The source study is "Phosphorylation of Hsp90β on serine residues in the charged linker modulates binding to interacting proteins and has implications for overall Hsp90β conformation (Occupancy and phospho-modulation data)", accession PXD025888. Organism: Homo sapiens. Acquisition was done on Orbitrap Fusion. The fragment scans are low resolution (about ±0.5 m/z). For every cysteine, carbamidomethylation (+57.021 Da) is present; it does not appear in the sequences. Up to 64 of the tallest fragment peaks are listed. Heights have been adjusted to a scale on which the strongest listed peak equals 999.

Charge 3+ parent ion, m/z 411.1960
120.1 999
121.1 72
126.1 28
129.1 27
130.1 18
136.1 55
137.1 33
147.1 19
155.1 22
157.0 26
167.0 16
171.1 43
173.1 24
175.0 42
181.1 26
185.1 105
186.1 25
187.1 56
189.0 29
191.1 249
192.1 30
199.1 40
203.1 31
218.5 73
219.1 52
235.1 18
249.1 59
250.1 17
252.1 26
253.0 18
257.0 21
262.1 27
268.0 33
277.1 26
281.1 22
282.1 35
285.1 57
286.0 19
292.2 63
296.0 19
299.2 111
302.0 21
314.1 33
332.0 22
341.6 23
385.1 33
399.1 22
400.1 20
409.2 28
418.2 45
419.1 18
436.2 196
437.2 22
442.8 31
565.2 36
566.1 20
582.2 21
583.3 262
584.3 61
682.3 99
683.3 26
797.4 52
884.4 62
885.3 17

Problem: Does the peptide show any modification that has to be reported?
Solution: Yes; a heavy SILAC label on R10.

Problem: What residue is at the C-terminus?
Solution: Arginine [R].

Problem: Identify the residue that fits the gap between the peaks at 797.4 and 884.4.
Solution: Gap: 87.0 | Match: serine (S) | Residue mass: 87.0

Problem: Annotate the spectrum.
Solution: 120.1 (F immonium), 583.3 (y4), 191.1 (a2), 436.2 (y3), 299.2 (y2), 185.1 (y1), 682.3 (y5), 884.4 (y7), 584.3 (y4 iso1), 797.4 (y6), 219.1 (b2), 565.2 (y4-18), 282.1 (y2-17), 442.8 (y7^2), 683.3 (y5 iso1), 437.2 (y3 iso1), 281.1 (y2-18), 885.3 (y7 iso1)

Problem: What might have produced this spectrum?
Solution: AFESDVFHNR[+10.0083]
P(correct): 99%
Next best: none

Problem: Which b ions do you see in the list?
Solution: b2.